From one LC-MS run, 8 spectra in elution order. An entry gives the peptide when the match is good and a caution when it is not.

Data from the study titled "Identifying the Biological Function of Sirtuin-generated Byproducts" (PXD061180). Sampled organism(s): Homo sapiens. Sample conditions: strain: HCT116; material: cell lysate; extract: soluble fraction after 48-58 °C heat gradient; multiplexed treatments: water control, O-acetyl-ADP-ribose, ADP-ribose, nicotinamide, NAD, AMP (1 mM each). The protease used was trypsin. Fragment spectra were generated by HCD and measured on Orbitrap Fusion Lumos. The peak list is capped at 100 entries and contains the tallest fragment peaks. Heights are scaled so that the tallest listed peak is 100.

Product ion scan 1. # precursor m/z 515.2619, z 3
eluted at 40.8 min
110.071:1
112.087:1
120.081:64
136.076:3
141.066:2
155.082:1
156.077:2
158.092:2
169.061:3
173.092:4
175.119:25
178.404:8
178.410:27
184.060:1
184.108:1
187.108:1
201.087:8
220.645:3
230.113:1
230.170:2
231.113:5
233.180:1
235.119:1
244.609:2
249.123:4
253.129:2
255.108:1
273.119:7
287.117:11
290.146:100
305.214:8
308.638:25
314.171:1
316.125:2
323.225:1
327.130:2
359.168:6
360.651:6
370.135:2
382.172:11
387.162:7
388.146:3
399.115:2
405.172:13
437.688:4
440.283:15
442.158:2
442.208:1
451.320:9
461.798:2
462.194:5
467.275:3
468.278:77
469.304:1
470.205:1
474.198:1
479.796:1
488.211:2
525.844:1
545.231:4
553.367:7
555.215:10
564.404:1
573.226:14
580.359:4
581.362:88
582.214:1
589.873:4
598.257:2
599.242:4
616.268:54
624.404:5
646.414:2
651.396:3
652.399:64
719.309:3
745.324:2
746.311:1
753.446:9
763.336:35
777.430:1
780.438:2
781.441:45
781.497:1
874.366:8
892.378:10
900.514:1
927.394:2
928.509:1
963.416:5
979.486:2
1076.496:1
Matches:
1. [TMTpro]-YLAEFATGN[Ammonia-loss]DR, 70%
Marked peaks:
| m/z | ion |
|---|---|
| 112.087 | immonium R-NH3 |
| 120.081 | immonium F |
| 136.076 | immonium Y |
| 155.082 | int AT-H2O |
| 158.092 | y1-NH3 |
| 173.092 | int AT |
| 175.119 | y1 |
| 201.087 | int AE |
| 230.113 | int ATG |
| 273.119 | y5++ |
| 290.146 | y2 |
| 305.214 | tag ion |
| 308.638 | y6++ |
| 314.171 | int LAE |
| 327.130 | int ATGN[Ammonia-loss] |
| 370.135 | y3-NH3 |
| 382.172 | y7++ |
| 387.162 | y3 |
| 437.688 | y8-H2O++ |
| 440.283 | a1 |
| 468.278 | b1 |
| 545.231 | y5 |
| 553.367 | a2 |
| 581.362 | b2 |
| 598.257 | y6-H2O |
| 599.242 | y6-NH3 |
| 616.268 | y6 |
| 624.404 | a3 |
| 652.399 | b3 |
| 745.324 | y7-H2O |
| 746.311 | y7-NH3 |
| 753.446 | a4 |
| 763.336 | y7 |
| 781.441 | b4 |
| 874.366 | y8-H2O |
| 892.378 | y8 |
| 900.514 | a5 |
| 928.509 | b5 |
| 963.416 | y9 |
| 1076.496 | y10 |

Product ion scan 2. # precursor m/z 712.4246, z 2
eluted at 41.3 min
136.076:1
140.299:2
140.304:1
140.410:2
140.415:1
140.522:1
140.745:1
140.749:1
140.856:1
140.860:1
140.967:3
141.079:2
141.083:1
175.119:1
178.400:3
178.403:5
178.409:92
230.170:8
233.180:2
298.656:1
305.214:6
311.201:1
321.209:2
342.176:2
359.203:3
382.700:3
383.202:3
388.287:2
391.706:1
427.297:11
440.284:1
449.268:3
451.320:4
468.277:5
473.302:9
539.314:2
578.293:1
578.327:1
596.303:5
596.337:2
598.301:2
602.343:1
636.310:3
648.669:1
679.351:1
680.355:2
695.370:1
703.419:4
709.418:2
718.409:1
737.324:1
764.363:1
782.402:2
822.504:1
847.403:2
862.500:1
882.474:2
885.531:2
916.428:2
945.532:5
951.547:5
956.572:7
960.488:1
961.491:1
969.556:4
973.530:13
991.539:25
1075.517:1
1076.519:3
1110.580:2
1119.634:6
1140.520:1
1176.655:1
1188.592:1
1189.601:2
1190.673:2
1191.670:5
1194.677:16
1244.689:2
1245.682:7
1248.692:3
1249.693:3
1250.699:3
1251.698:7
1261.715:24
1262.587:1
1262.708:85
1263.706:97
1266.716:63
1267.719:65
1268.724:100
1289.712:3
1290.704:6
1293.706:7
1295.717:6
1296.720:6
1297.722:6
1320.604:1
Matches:
1. [TMTpro]-YAGLLEK[TMTpro] and a sodium ion in place of a proton (+21.982 Da), position not fixed by the fragments, 40%
Marked peaks:
| m/z | ion |
|---|---|
| 136.076 | immonium Y |
| 305.214 | tag ion |
| 440.284 | a1 |
| 451.320 | y1 |
| 468.277 | b1 |
| 539.314 | b2 |
| 578.327 | b3-H2O |
| 596.337 | b3 |
| 602.343 | y2 |
| 703.419 | prec-H2O++ |
| 709.418 | b4 |
| 822.504 | b5 |
| 885.531 | y5 |
| 945.532 | a6 |
| 956.572 | y6 |
| 973.530 | b6 |

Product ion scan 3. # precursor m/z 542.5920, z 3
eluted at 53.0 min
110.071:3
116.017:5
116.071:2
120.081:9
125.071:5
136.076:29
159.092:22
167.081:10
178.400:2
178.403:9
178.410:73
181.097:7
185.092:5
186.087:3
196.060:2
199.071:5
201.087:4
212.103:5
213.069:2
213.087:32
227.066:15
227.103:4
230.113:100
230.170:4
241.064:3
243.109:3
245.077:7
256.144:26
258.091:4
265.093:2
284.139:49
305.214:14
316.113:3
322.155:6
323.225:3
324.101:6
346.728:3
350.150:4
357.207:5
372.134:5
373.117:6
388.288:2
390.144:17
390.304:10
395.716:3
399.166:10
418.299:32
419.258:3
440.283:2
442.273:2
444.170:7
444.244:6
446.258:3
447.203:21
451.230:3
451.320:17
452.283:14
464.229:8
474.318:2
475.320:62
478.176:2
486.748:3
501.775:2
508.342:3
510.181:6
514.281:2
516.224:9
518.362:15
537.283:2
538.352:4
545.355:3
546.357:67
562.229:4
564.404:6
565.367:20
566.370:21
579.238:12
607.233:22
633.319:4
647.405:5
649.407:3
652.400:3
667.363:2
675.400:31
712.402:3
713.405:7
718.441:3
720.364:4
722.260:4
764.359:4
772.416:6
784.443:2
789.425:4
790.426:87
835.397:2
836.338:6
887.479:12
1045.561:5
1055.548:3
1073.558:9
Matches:
1. [TMTpro]-LGAEDPWYC[Carbamidomethyl]PN, 99%
Mods: a TMTpro tag on the N-terminus and carbamidomethylation on C9 | Formula: C67[13C]7H105N15[15N]2O22S | Specificity: one end was not made by the enzyme
Marked peaks:
| m/z | ion |
|---|---|
| 136.076 | immonium Y |
| 159.092 | immonium W |
| 201.087 | int AE |
| 212.103 | y2-H2O |
| 213.087 | y2-NH3 |
| 227.066 | int ED-H2O |
| 230.113 | y2 |
| 245.077 | int ED |
| 256.144 | int PW-CO |
| 258.091 | int C[Carbamidomethyl]P |
| 284.139 | int PW |
| 305.214 | tag ion |
| 316.113 | int AED |
| 322.155 | int WY-CO |
| 324.101 | int YC[Carbamidomethyl] |
| 350.150 | int WY |
| 372.134 | y3-H2O |
| 373.117 | y3-NH3 |
| 390.144 | y3 |
| 390.304 | a1 |
| 399.166 | int DPW |
| 418.299 | b1 |
| 447.203 | int PWY |
| 475.320 | b2 |
| 510.181 | int WYC[Carbamidomethyl] |
| 518.362 | a3 |
| 546.357 | b3 |
| 562.229 | int DPWY |
| 607.233 | int PWYC[Carbamidomethyl] |
| 647.405 | a4 |
| 675.400 | b4 |
| 722.260 | y5-NH3 |
| 772.416 | b5-H2O |
| 790.426 | b5 |
| 836.338 | y6 |
| 887.479 | b6 |
| 1045.561 | a7 |
| 1055.548 | b7-H2O |
| 1073.558 | b7 |

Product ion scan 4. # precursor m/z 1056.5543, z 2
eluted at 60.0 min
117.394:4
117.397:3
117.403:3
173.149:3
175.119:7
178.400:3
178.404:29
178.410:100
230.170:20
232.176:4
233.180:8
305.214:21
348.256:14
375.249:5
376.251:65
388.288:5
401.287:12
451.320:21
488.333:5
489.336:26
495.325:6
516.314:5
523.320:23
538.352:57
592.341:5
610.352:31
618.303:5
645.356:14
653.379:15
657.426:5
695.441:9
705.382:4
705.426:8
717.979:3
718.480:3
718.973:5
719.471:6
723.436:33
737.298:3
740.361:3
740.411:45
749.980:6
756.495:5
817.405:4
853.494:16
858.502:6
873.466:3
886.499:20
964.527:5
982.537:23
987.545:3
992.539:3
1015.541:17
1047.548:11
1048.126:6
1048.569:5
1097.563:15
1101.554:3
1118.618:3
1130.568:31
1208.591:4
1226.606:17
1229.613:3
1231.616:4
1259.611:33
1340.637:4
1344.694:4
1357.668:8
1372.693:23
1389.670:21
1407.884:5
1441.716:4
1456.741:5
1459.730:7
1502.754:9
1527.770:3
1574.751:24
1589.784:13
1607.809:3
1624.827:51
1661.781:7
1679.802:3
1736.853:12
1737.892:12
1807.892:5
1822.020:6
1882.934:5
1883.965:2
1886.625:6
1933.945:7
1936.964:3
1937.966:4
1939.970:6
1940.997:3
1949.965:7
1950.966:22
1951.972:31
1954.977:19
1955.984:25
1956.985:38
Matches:
1. [TMTpro]-AFSLYEDEISDSK[TMTpro], 99%
Mods: a TMTpro tag on the N-terminus and a TMTpro tag on K13 | Formula: C82[13C]14H148N16[15N]4O32 | Specificity: one end was not made by the enzyme
Marked peaks:
| m/z | ion |
|---|---|
| 305.214 | tag ion |
| 348.256 | a1 |
| 376.251 | b1 |
| 451.320 | y1 |
| 495.325 | a2 |
| 523.320 | b2 |
| 538.352 | y2 |
| 592.341 | b3-H2O |
| 610.352 | b3 |
| 653.379 | y3 |
| 695.441 | a4 |
| 705.426 | b4-H2O |
| 723.436 | b4 |
| 740.411 | y4 |
| 853.494 | y5 |
| 858.502 | a5 |
| 886.499 | b5 |
| 964.527 | y6-H2O |
| 982.537 | y6 |
| 987.545 | a6 |
| 1015.541 | b6 |
| 1047.548 | prec-H2O++ |
| 1097.563 | y7 |
| 1130.568 | b7 |
| 1208.591 | y8-H2O |
| 1226.606 | y8 |
| 1231.616 | a8 |
| 1259.611 | b8 |
| 1344.694 | a9 |
| 1372.693 | b9 |
| 1389.670 | y9 |
| 1441.716 | b10-H2O |
| 1459.730 | b10 |
| 1502.754 | y10 |
| 1574.751 | b11 |
| 1589.784 | y11 |
| 1661.781 | b12 |
| 1736.853 | y12 |

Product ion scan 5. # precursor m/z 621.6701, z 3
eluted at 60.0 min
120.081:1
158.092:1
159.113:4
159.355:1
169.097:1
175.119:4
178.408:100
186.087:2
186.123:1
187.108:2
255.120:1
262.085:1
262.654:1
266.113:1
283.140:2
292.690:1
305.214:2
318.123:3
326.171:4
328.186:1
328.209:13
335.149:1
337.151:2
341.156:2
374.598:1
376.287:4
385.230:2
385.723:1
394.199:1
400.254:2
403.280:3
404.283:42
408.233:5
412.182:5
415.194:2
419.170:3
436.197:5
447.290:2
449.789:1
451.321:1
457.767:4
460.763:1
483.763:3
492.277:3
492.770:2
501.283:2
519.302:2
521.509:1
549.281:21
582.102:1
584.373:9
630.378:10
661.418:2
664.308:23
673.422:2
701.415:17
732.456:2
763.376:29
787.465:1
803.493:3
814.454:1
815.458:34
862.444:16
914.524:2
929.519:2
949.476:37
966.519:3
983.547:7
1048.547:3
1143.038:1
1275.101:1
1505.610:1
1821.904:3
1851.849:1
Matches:
1. [TMTpro]-VPT[Formyl]ANVSVVDLTC[Carbamidomethyl]R, 85%
Mods: a TMTpro tag on the N-terminus, formylation on T3 and carbamidomethylation on C13 | Formula: C73[13C]7H136N20[15N]2O26S
Marked peaks:
| m/z | ion |
|---|---|
| 158.092 | y1-NH3 |
| 159.113 | int VS-CO |
| 169.097 | int VS-H2O |
| 175.119 | y1 |
| 186.087 | int AN |
| 187.108 | int VS |
| 262.085 | int TC[Carbamidomethyl] |
| 305.214 | tag ion |
| 318.123 | y2-NH3 |
| 328.186 | int VDL |
| 335.149 | y2 |
| 376.287 | a1 |
| 404.283 | b1 |
| 412.182 | int PT[Formyl]AN |
| 419.170 | y3-NH3 |
| 436.197 | y3 |
| 549.281 | y4 |
| 630.378 | b3 |
| 664.308 | y5 |
| 673.422 | a4 |
| 701.415 | b4 |
| 763.376 | y6 |
| 787.465 | a5 |
| 815.458 | b5 |
| 862.444 | y7 |
| 914.524 | b6 |
| 949.476 | y8 |
| 983.547 | b7-H2O |
| 1048.547 | y9 |

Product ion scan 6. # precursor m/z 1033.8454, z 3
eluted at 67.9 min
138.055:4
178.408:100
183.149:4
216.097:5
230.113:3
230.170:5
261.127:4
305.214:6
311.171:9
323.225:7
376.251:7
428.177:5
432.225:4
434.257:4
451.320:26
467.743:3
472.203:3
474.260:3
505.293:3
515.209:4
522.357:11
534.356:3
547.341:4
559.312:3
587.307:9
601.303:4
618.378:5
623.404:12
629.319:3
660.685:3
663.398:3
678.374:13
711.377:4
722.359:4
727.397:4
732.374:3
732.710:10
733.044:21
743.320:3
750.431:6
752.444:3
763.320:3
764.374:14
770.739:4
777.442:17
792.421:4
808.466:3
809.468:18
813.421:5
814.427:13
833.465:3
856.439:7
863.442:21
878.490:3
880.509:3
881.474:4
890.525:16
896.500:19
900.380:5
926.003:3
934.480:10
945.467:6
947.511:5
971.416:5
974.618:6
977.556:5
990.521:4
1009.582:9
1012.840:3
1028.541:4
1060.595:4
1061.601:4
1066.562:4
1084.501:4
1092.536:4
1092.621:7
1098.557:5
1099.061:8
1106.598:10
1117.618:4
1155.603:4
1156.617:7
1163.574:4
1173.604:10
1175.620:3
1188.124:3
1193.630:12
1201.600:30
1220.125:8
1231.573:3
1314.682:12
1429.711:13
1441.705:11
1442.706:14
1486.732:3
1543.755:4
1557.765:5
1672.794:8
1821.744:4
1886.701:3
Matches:
1. [TMTpro]-ASSQVLSESPSQDSLDAFMSEM[Oxidation]K[TMTpro] picked at isotope +1, 99%
Mods: a TMTpro tag on the N-terminus, oxidation on M22 and a TMTpro tag on K23 | Formula: C118[13C]14H214N28[15N]4O48S2
Marked peaks:
| m/z | ion |
|---|---|
| 305.214 | tag ion |
| 376.251 | b1 |
| 451.320 | y1 |
| 534.356 | y2-CH4SO |
| 663.398 | y3-CH4SO |
| 678.374 | b4 |
| 727.397 | y3 |
| 750.431 | y4-CH4SO |
| 777.442 | b5 |
| 814.427 | y4 |
| 881.474 | y5-CH4SO |
| 890.525 | b6 |
| 945.467 | y5 |
| 977.556 | b7 |
| 1028.541 | y6-CH4SO |
| 1092.536 | y6 |
| 1106.598 | b8 |
| 1163.574 | y7 |
| 1175.620 | b9-H2O |
| 1193.630 | b9 |

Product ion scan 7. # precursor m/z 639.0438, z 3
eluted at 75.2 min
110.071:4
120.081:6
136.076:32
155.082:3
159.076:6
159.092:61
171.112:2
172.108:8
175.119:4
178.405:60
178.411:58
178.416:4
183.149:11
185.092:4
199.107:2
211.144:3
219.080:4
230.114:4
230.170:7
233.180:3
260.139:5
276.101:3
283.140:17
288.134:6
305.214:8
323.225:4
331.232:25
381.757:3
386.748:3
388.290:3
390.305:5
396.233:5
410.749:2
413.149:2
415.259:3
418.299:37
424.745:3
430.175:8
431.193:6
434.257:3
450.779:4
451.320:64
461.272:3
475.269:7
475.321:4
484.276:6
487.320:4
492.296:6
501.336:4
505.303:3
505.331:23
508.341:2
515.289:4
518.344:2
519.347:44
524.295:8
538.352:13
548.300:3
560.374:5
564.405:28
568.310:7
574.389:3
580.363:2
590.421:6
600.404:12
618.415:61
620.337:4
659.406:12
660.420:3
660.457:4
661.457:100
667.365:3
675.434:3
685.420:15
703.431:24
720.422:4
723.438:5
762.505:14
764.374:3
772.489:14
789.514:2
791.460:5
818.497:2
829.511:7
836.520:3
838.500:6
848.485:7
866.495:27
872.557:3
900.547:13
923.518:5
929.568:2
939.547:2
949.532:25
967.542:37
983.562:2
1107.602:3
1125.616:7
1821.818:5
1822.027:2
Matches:
1. [TMTpro]-LTPSYTWTPLK[TMTpro], 99%
Mods: a TMTpro tag on the N-terminus and a TMTpro tag on K11 | Formula: C79[13C]14H145N15[15N]4O23 | Specificity: one end was not made by the enzyme
Marked peaks:
| m/z | ion |
|---|---|
| 136.076 | immonium Y |
| 159.092 | immonium W |
| 171.112 | int TP-CO |
| 183.149 | int PL-CO |
| 185.092 | int PS |
| 199.107 | int TP |
| 211.144 | int PL |
| 260.139 | int TW-CO |
| 288.134 | int TW |
| 305.214 | tag ion |
| 331.232 | y3++ |
| 381.757 | y4++ |
| 390.305 | a1 |
| 418.299 | b1 |
| 451.320 | y1 |
| 501.336 | b2-H2O |
| 519.347 | b2 |
| 564.405 | y2 |
| 661.457 | y3 |
| 675.434 | a4 |
| 685.420 | b4-H2O |
| 703.431 | b4 |
| 762.505 | y4 |
| 838.500 | a5 |
| 848.485 | b5-H2O |
| 866.495 | b5 |
| 939.547 | a6 |
| 949.532 | b6-H2O |
| 967.542 | b6 |

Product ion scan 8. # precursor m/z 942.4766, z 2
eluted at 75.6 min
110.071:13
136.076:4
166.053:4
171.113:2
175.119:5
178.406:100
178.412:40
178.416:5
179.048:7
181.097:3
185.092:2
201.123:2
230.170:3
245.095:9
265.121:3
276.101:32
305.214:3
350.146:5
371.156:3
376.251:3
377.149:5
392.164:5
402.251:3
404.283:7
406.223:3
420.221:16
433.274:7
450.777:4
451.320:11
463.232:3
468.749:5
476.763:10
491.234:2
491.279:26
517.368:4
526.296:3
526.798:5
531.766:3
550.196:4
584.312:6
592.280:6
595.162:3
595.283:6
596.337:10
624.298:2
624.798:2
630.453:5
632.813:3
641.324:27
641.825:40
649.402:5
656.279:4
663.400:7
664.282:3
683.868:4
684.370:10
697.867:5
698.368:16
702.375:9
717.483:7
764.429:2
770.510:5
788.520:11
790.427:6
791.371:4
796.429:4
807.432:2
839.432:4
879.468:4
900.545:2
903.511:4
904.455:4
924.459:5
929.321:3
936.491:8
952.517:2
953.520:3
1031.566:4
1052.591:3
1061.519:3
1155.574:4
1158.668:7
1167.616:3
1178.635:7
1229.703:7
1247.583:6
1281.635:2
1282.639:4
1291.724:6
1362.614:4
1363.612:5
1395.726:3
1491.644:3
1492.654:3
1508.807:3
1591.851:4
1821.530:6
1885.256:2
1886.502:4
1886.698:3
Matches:
1. [TMTpro]-ADPNHLVDDLLTPC[Carbamidomethyl], 99%
Mods: a TMTpro tag on the N-terminus and carbamidomethylation on C14 | Formula: C75[13C]7H131N19[15N]2O27S | Specificity: one end was not made by the enzyme
Marked peaks:
| m/z | ion |
|---|---|
| 110.071 | immonium H |
| 179.048 | y1 |
| 276.101 | y2 |
| 305.214 | tag ion |
| 376.251 | b1 |
| 377.149 | y3 |
| 491.279 | b2 |
| 526.296 | b7++ |
| 632.813 | b9-NH3++ |
| 641.324 | b9++ |
| 641.825 | b9++ iso1 |
| 684.370 | b4-H2O |
| 697.867 | b10++ |
| 702.375 | b4 |
| 839.432 | b5 |
| 952.517 | b6 |
| 953.520 | b6 iso1 |
| 1281.635 | b9 |